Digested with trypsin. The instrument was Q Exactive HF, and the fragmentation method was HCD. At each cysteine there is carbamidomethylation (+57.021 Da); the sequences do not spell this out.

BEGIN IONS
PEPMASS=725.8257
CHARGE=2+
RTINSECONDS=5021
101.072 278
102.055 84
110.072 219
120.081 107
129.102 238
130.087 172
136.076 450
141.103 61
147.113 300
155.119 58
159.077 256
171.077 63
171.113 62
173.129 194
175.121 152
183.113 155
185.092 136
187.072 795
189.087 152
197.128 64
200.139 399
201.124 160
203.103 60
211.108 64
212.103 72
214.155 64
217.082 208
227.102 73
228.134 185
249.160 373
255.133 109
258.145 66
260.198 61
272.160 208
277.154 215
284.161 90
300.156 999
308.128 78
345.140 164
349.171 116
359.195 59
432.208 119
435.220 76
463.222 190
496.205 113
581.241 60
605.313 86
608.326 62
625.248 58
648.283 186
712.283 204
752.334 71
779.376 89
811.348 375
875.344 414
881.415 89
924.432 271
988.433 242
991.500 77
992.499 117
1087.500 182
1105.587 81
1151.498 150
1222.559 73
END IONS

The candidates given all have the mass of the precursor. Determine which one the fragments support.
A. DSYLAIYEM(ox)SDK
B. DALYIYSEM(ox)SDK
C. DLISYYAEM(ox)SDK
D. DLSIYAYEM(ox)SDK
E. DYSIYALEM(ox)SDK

B

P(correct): 99%
What each peak is: 102.06 is E immonium; 129.10 is y1-18; 130.09 is y1-17; 136.08 is Y immonium; 147.11 is y1; 159.08 is a2; 187.07 is b2; 189.09 is int(SE-28); 217.08 is int(SE); 249.16 is int(LY-28); 272.16 is a3; 277.15 is int(LY); 300.16 is b3; 349.17 is y3; 432.21 is y4-64; 463.22 is b4; 496.21 is y4; 625.25 is y5; 648.28 is y6-64; 712.28 is y6; 811.35 is y7-64; 875.34 is y7; 924.43 is y8-64; 988.43 is y8; 1087.50 is y9-64; 1151.50 is y9